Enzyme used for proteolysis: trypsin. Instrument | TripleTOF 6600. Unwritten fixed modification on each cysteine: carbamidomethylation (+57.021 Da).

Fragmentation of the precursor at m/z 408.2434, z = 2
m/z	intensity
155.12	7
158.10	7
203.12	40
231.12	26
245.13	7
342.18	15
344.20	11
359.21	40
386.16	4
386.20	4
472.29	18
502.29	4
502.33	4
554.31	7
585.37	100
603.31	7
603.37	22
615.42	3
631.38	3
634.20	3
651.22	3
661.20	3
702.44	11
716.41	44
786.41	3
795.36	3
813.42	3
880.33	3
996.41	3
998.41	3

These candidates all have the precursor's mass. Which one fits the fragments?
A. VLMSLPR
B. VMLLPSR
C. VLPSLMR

Choose B, VMLLPSR.

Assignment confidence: 99%
Fragment annotation: a2 (203.12) | b2 (231.12) | y2-NH3 (245.13) | y3-NH3 (342.18) | b3 (344.20) | y3 (359.21) | y4 (472.29) | y5 (585.37) | y6 (716.41)